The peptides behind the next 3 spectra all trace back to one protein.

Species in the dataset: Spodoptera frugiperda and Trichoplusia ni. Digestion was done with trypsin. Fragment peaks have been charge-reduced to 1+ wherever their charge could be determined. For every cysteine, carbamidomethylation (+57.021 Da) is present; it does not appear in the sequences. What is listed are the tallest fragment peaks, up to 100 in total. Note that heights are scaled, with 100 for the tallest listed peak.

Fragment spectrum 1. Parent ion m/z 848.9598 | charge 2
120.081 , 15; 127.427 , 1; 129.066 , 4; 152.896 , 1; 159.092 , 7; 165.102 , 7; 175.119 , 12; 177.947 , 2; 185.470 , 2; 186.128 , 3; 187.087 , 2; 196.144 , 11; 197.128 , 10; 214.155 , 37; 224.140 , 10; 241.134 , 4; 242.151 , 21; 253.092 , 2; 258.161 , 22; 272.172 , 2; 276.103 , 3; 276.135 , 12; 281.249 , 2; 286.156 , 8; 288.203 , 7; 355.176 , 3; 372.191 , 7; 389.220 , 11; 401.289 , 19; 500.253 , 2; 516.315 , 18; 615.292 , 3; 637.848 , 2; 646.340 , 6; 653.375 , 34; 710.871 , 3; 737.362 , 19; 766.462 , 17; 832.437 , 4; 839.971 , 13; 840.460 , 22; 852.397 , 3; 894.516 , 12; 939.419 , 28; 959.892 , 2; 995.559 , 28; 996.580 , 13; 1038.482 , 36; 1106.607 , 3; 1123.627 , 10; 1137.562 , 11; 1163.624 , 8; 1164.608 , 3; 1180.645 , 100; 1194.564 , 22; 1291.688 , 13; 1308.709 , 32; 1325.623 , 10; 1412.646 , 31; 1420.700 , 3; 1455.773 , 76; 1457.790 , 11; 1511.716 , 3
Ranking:
1. QIFQGQTQIHDILR [0.99]
Ions assigned:
175.119 y(1)
288.203 y(2)
401.289 y(3)
516.315 y(4)
653.375 y(5)
766.462 y(6)
894.516 y(7)
995.559 y(8)
1123.627 y(9)
1180.645 y(10)
1308.709 y(11)
1455.773 y(12)
242.151 b(2)
389.220 b(3)
1106.607 y(9)-NH3
1163.624 y(10)-NH3
1291.688 y(11)-NH3
646.340 y(11)-NH3(2+)
224.140 b(2)-H2O
372.191 b(3)-NH3
500.253 b(4)-NH3
214.155 a(2)
253.092 internal HD
276.135 internal FQ
120.081 F immonium

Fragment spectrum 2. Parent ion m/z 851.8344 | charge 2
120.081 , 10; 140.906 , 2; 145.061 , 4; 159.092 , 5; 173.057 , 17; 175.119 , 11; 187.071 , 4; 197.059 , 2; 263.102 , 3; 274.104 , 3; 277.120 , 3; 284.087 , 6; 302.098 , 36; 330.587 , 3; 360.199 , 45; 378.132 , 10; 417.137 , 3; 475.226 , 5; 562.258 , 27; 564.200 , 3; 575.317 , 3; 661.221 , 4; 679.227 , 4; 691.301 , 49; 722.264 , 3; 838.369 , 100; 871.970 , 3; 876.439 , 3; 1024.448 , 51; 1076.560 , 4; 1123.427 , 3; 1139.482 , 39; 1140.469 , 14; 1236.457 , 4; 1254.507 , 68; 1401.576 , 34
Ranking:
1. DGEFDDWFESDGQR [0.99]
Ions assigned:
175.119 y(1)
360.199 y(3)
475.226 y(4)
562.258 y(5)
691.301 y(6)
838.369 y(7)
1024.448 y(8)
1139.482 y(9)
1254.507 y(10)
1401.576 y(11)
173.057 b(2)
302.098 b(3)
679.227 b(6)
284.087 b(3)-H2O
145.061 a(2)
274.104 a(3)
187.071 internal GE
263.102 internal FD
277.120 internal EF
378.132 internal FDD
120.081 F immonium
159.092 W immonium

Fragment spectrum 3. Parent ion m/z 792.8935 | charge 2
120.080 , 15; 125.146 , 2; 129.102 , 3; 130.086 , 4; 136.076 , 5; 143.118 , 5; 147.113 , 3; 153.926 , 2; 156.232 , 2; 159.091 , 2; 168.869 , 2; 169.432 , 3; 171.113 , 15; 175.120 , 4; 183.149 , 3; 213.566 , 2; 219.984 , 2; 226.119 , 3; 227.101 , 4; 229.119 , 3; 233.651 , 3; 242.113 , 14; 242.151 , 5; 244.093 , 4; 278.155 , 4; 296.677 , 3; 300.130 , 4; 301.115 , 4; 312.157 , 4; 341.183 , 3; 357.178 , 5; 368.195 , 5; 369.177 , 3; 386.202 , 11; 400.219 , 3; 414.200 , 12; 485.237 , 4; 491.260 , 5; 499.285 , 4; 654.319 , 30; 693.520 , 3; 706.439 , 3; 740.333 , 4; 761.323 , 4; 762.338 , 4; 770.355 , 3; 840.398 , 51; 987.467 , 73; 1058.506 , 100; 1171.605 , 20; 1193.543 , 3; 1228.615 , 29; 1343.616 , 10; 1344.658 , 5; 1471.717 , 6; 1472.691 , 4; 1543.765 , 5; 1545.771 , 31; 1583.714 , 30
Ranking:
1. IGADGLAFWYTSQR [0.99]
Ions assigned:
175.120 y(1)
491.260 y(4)
654.319 y(5)
840.398 y(6)
987.467 y(7)
1058.506 y(8)
1171.605 y(9)
1228.615 y(10)
1343.616 y(11)
1471.717 y(13)
171.113 b(2)
242.151 b(3)
357.178 b(4)
414.200 b(5)
485.237 y(7)-H2O(2+)
143.118 a(2)
386.202 a(5)
244.093 internal GAD
301.115 internal GADG
120.080 F immonium
136.076 Y immonium
159.091 W immonium

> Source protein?
Protein ERGIC-53 (LOC113500159, A0A7E5W8Y5, Trichoplusia ni).

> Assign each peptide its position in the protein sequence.
IGADGLAFWYTSQR (102-115), DGEFDDWFESDGQR (303-316), QIFQGQTQIHDILR (320-333).

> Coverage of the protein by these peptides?
A total of 42 of 502 residues (8%).